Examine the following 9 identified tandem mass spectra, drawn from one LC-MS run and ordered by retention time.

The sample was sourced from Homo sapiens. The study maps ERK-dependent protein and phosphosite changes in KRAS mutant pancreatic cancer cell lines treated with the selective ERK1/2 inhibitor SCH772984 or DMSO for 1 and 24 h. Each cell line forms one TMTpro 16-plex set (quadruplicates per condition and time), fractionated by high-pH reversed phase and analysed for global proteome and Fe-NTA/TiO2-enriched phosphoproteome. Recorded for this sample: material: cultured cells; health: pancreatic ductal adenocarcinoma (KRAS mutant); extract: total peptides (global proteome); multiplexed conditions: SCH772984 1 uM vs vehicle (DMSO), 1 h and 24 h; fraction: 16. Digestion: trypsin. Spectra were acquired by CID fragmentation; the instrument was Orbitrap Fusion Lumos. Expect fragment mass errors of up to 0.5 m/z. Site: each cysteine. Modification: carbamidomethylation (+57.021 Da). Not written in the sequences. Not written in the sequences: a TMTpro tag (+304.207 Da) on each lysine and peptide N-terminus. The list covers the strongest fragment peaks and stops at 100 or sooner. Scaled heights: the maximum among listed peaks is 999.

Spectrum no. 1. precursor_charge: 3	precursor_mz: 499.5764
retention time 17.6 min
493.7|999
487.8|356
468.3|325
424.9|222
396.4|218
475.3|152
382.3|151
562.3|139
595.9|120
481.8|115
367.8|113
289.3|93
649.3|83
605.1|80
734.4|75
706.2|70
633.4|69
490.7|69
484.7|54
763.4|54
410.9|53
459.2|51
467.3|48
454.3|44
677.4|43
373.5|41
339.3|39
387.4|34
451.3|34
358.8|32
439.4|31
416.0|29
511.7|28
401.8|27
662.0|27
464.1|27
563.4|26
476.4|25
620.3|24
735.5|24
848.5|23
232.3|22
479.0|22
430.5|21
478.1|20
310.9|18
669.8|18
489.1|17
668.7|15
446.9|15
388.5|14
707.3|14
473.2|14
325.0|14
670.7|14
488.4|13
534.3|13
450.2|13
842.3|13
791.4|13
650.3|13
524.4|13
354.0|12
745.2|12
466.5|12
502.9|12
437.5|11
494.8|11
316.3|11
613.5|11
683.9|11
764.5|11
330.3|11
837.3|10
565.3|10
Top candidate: SGGGGGGGGSSWGGR, probability 99%
Molecular formula: C54[13C]7H94N20[15N]2O22
Error: -1.0 ppm
Cleavages seen: 10 of 14
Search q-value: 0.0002
Order taken from the database: S1-G5
Fragment ions: 232.3 (y(2)), 289.3 (y(3)), 367.8 (b(7)²⁺), 382.3 (y(8)²⁺), 396.4 (b(8)²⁺), 410.9 (y(9)²⁺), 424.9 (b(9)²⁺), 439.4 (y(10)²⁺), 475.3 (y(4)), 476.4 (y(4) 13C), 493.7 (p-H2O³⁺), 562.3 (y(5)), 595.9 (b(12)-H2O²⁺), 605.1 (b(12)²⁺), 620.3 (b(5)), 633.4 (b(13)²⁺), 649.3 (y(6)), 650.3 (y(6) 13C), 662.0 (b(14)²⁺), 677.4 (b(6)), 734.4 (b(7)), 735.5 (b(7) 13C), 763.4 (y(8)), 764.5 (y(8) 13C), 848.5 (b(9))

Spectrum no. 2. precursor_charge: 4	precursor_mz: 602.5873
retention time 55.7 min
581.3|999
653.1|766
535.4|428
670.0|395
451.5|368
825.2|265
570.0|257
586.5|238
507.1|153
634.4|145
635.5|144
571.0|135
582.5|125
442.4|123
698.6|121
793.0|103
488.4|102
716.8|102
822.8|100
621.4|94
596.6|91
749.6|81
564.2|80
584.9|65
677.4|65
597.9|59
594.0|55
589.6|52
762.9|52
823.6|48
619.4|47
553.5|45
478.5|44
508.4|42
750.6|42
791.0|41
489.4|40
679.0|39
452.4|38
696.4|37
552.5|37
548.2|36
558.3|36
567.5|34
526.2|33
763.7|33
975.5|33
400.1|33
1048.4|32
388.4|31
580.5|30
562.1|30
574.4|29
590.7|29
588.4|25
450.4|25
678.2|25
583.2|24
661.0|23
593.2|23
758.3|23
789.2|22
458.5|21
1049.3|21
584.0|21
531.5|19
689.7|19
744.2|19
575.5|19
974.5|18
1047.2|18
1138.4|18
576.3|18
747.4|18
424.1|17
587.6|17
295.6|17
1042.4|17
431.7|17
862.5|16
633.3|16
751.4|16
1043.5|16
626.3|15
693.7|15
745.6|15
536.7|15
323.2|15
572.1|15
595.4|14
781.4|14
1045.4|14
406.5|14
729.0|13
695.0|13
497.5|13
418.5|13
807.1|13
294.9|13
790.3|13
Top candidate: QDAQDLYEAGEKK, probability 99%
Molecular formula: C87[13C]21H174N20[15N]6O34
Error: -0.5 ppm
Cleavages seen: 9 of 12
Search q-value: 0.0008
Order taken from the database: Q1-D2, Q4-L6
Fragment ions: 442.4 (y(2)²⁺), 451.5 (y(1)), 452.4 (y(1) 13C), 488.4 (b(6)²⁺), 507.1 (y(3)²⁺), 535.4 (y(4)²⁺), 548.2 (b(2)), 570.0 (b(7)²⁺), 619.4 (b(3)), 634.4 (b(8)²⁺), 670.0 (b(9)²⁺), 698.6 (b(10)²⁺), 716.8 (y(7)²⁺), 762.9 (b(11)²⁺), 975.5 (b(6))

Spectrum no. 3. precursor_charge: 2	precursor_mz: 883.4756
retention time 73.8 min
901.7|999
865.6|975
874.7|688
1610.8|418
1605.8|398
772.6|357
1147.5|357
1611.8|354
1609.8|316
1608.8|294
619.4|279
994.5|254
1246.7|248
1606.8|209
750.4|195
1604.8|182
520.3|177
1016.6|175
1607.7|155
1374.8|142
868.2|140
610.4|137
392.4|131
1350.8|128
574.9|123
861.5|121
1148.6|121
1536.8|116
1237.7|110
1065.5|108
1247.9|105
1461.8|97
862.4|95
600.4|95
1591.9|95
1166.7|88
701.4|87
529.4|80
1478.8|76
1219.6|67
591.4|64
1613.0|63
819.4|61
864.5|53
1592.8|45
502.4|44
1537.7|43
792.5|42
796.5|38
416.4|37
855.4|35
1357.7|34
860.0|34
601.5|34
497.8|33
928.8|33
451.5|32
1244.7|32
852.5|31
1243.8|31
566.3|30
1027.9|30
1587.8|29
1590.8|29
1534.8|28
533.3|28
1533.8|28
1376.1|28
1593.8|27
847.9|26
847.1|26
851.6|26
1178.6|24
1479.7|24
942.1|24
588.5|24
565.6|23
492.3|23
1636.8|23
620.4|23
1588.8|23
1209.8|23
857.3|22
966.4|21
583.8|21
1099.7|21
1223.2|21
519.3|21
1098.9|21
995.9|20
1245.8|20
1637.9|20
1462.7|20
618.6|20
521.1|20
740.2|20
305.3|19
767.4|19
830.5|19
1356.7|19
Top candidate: SQVMDEATALQLR, probability 99%
Molecular formula: C68[13C]7H129N19[15N]2O25S
Error: +0.1 ppm
Cleavages seen: 12 of 12
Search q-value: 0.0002
Order taken from the database: none
Fragment ions: 392.4 (b(1)), 416.4 (y(3)), 492.3 (a(2)), 502.4 (b(2)-H2O), 520.3 (b(2)), 529.4 (y(4)), 591.4 (a(3)), 600.4 (y(5)), 619.4 (b(3)), 620.4 (b(3) 13C), 701.4 (y(6)), 750.4 (b(4)), 772.6 (y(7)), 865.6 (b(5)), 874.7 (p-H2O²⁺), 901.7 (y(8)), 994.5 (b(6)), 1016.6 (y(9)), 1065.5 (b(7)), 1147.5 (y(10)), 1166.7 (b(8)), 1219.6 (b(9)-H2O), 1237.7 (b(9)), 1246.7 (y(11)), 1247.9 (y(11) 13C), 1350.8 (b(10)), 1356.7 (y(12)-H2O), 1357.7 (y(12)-NH3), 1374.8 (y(12)), 1461.8 (b(11)-NH3), 1462.7 (b(11)-NH3 13C), 1478.8 (b(11)), 1479.7 (b(11) 13C), 1591.9 (b(12)), 1592.8 (b(12) 13C)

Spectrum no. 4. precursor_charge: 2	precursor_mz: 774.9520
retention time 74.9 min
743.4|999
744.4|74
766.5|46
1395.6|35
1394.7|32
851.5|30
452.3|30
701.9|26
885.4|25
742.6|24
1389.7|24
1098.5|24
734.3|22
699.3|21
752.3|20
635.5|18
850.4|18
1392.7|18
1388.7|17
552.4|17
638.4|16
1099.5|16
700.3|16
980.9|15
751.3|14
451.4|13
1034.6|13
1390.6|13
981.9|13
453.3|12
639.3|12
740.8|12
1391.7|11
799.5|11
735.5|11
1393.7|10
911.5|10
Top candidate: FGELVM[Oxidation]TK, probability 90%
Molecular formula: C58[13C]14H119N11[15N]4O19S
Error: +1.0 ppm
Cleavages seen: 3 of 7
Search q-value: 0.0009
Order taken from the database: G2-V5, M6-T7
Fragment ions: 452.3 (b(1)), 453.3 (b(1) 13C), 699.3 (y(3)), 734.3 (b(4)-NH3), 735.5 (b(4)-NH3 13C), 1098.5 (b(7)), 1099.5 (b(7) 13C)

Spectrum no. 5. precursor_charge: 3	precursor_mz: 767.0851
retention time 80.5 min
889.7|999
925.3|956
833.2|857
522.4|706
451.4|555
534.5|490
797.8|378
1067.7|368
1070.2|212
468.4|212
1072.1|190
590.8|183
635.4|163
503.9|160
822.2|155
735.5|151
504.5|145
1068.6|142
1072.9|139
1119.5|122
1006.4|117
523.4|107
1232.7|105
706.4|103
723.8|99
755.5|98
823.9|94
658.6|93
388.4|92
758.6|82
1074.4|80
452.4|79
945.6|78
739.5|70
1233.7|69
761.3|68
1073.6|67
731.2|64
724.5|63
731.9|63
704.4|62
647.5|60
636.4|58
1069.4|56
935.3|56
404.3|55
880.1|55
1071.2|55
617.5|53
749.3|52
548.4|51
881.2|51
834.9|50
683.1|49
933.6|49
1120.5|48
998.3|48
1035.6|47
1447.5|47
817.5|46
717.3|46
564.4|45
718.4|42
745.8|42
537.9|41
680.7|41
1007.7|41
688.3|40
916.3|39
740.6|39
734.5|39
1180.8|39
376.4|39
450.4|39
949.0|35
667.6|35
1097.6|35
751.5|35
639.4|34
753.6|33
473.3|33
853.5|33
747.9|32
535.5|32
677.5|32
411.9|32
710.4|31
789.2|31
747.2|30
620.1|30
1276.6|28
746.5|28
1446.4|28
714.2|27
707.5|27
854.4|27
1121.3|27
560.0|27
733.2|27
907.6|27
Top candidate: AAAGELQEDSGLM[Oxidation]ALAK, probability 99%
Molecular formula: C86[13C]14H169N21[15N]4O33S
Error: -2.2 ppm
Cleavages seen: 9 of 16
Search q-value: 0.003
Order taken from the database: A1-E5, E8-S10, G11-L12
Fragment ions: 451.4 (y(1)), 452.4 (y(1) 13C), 522.4 (y(2)), 523.4 (y(2) 13C), 635.4 (y(3)), 636.4 (y(3) 13C), 658.6 (b(11)-H2O²⁺), 704.4 (b(5)), 706.4 (y(4)), 707.5 (y(4) 13C), 723.8 (b(12)²⁺), 797.8 (b(13)²⁺), 817.5 (b(6)), 823.9 (b(14)-H2O²⁺), 833.2 (b(14)²⁺), 853.5 (y(5)), 889.7 (b(15)²⁺), 925.3 (b(16)²⁺), 945.6 (b(7)), 1276.6 (b(10))

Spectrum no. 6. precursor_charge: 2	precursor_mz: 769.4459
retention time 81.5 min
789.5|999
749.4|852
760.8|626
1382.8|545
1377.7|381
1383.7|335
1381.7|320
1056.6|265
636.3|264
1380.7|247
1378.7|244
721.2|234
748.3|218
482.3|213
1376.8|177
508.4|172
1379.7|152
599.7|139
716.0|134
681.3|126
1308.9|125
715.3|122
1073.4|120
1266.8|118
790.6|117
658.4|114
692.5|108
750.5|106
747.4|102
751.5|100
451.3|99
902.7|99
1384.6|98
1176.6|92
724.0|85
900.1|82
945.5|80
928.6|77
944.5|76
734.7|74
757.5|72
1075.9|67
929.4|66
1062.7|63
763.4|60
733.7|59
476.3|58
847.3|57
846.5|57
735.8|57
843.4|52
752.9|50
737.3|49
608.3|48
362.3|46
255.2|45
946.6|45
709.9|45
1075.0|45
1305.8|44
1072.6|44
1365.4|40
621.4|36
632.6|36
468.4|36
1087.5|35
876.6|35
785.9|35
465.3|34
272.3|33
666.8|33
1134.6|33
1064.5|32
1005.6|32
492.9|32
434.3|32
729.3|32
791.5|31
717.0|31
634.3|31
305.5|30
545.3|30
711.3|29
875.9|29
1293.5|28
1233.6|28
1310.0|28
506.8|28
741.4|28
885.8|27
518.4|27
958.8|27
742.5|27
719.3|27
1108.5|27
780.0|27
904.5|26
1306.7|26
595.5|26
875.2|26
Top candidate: GNCLPPLPLPR, probability 99%
Molecular formula: C63[13C]7H117N17[15N]2O17S
Error: +0.1 ppm
Cleavages seen: 8 of 10
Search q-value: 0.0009
Order taken from the database: P8-L9, P10-R11
Fragment ions: 255.2 (y(2)-NH3), 272.3 (y(2)), 362.3 (b(1)), 465.3 (y(4)-NH3), 476.3 (b(2)), 482.3 (y(4)), 595.5 (y(5)), 608.3 (a(3)), 636.3 (b(3)), 692.5 (y(6)), 749.4 (b(4)), 750.5 (b(4) 13C), 760.8 (p-H2O²⁺), 789.5 (y(7)), 790.6 (y(7) 13C), 846.5 (b(5)), 902.7 (y(8)), 1056.6 (b(7)), 1062.7 (y(9)), 1176.6 (y(10)), 1266.8 (b(9))

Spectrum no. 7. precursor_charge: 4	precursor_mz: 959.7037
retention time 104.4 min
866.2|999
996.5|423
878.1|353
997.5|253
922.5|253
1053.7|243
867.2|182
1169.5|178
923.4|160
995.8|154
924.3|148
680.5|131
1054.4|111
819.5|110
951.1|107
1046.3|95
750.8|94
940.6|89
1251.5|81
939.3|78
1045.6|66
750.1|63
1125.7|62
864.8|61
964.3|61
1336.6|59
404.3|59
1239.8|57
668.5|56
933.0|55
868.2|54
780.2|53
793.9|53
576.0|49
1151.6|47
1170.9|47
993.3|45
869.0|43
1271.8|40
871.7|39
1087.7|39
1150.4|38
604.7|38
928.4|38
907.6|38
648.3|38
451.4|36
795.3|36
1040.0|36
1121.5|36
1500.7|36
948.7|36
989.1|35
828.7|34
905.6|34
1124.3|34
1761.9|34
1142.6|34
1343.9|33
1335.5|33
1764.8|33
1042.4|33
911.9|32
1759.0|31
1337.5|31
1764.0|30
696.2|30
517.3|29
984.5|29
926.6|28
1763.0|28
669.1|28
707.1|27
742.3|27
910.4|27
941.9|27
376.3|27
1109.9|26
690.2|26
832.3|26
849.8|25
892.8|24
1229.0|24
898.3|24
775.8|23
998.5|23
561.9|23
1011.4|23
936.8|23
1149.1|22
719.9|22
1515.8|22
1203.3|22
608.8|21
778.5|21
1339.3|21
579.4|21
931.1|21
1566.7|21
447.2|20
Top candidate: VDSDDQWGEYSCVFLPEPM[Oxidation]GTANIQLHGPPR, probability 90%
Molecular formula: C162[13C]7H252N42[15N]2O54S2
Error: -2.2 ppm
Cleavages seen: 11 of 30
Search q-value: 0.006
Order taken from the database: D2-D5, G8-E9, P16-R31
Fragment ions: 376.3 (a(1)), 404.3 (b(1)), 750.8 (y(20)³⁺ or b(10)²⁺), 866.2 (y(16)²⁺), 922.5 (y(17)²⁺), 964.3 (b(6)), 995.8 (y(18)²⁺), 1045.6 (y(19)²⁺), 1053.7 (b(15)²⁺), 1125.7 (y(20)²⁺), 1150.4 (b(7)), 1169.5 (y(21)²⁺), 1336.6 (b(9)), 1337.5 (b(9) 13C), 1500.7 (y(26)²⁺)

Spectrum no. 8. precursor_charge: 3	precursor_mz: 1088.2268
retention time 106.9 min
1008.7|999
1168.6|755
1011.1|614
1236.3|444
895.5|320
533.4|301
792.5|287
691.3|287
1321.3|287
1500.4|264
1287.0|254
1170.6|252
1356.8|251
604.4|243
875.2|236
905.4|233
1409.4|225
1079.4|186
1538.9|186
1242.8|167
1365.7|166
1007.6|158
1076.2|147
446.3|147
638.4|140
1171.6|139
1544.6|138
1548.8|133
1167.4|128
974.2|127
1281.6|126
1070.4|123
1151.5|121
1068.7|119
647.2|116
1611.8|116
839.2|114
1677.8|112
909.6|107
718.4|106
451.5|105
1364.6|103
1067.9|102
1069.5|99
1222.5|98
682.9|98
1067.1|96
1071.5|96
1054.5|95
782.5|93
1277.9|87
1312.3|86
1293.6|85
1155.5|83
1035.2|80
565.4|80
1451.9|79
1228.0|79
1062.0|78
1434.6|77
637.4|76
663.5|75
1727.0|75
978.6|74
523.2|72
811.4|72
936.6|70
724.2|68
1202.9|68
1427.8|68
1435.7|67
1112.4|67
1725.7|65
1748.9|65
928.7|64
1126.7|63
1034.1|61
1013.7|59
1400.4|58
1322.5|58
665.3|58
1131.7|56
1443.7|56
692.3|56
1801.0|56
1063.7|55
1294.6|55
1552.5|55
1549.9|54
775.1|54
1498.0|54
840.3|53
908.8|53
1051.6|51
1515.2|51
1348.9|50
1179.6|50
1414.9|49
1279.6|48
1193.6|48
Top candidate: SGTISTSAAAAAAALEASNASSYLTSASSLAR, probability 99%
Molecular formula: C130[13C]7H229N37[15N]2O52
Error: -1.9 ppm
Cleavages seen: 18 of 31
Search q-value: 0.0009
Order taken from the database: S1-I4, S5-A10, A14-L15, N19-A20, S29-R32
Fragment ions: 446.3 (y(4)), 533.4 (y(5)), 604.4 (y(6)), 663.5 (b(4)), 691.3 (y(7)), 692.3 (y(7) 13C), 792.5 (y(8)), 875.2 (b(17)²⁺), 905.4 (y(9)), 909.6 (b(18)-H2O²⁺), 1011.1 (b(20)²⁺), 1051.6 (y(10)-NH3), 1054.5 (b(21)²⁺), 1068.7 (y(10)), 1069.5 (y(10) 13C), 1151.5 (b(10)), 1155.5 (y(11)), 1170.6 (b(23)-H2O²⁺), 1179.6 (b(23)²⁺), 1222.5 (b(11)), 1236.3 (b(24)²⁺), 1242.8 (y(12)), 1277.9 (b(25)-H2O²⁺), 1287.0 (b(25)²⁺), 1293.6 (b(12)), 1294.6 (b(12) 13C), 1321.3 (b(26)-H2O²⁺), 1364.6 (b(13)), 1365.7 (b(27)²⁺), 1400.4 (b(28)-H2O²⁺), 1409.4 (b(28)²⁺), 1427.8 (y(14)), 1443.7 (b(29)-H2O²⁺), 1500.4 (b(30)-H2O²⁺), 1548.8 (b(15)), 1549.9 (b(15) 13C), 1677.8 (b(16)), 1748.9 (b(17))

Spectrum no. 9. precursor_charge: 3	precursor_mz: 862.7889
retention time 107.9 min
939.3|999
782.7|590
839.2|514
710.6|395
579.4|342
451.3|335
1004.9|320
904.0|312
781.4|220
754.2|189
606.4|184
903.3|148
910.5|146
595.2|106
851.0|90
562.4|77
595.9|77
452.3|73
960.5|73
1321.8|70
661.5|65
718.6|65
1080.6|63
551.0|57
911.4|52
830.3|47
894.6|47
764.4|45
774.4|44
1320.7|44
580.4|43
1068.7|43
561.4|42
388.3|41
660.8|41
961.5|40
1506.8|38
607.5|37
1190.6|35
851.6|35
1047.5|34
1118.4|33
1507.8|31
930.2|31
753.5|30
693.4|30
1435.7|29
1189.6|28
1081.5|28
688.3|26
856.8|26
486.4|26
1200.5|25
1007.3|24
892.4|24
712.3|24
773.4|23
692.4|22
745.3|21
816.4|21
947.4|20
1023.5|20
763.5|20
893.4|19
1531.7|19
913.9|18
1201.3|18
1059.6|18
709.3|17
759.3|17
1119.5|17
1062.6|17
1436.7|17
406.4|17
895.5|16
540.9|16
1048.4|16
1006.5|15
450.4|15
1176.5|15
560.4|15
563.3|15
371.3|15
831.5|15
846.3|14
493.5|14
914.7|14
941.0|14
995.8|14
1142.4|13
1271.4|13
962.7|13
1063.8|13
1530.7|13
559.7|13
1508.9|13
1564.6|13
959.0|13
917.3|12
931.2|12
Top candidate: TSLPAWSAAMDAGLEAMQK, probability 99%
Molecular formula: C101[13C]14H186N24[15N]4O34S2
Error: -1.2 ppm
Cleavages seen: 13 of 18
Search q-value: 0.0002
Order taken from the database: T1-L3, P4-A5, S7-A9
Fragment ions: 451.3 (y(1)), 452.3 (y(1) 13C), 561.4 (y(2)-H2O), 562.4 (y(2)-NH3), 563.3 (y(2)-NH3 13C), 579.4 (y(2)), 580.4 (y(2) 13C), 595.2 (b(9)²⁺), 606.4 (b(3)), 607.5 (b(3) 13C), 660.8 (b(10)²⁺), 693.4 (y(3)-NH3), 710.6 (y(3)), 718.6 (b(11)²⁺), 754.2 (b(12)²⁺), 764.4 (y(4)-NH3), 773.4 (b(13)-H2O²⁺), 774.4 (b(5)), 781.4 (y(4)), 782.7 (b(13)²⁺), 839.2 (b(14)²⁺), 892.4 (y(5)-H2O), 894.6 (b(15)-H2O²⁺), 903.3 (b(15)²⁺), 910.5 (y(5)), 911.4 (y(5) 13C), 939.3 (b(16)²⁺), 960.5 (b(6)), 961.5 (b(6) 13C), 1004.9 (b(17)²⁺), 1068.7 (b(18)²⁺), 1080.6 (y(7)), 1081.5 (y(7) 13C), 1189.6 (b(9)), 1320.7 (b(10)), 1435.7 (b(11)), 1436.7 (b(11) 13C), 1506.8 (b(12)), 1507.8 (b(12) 13C)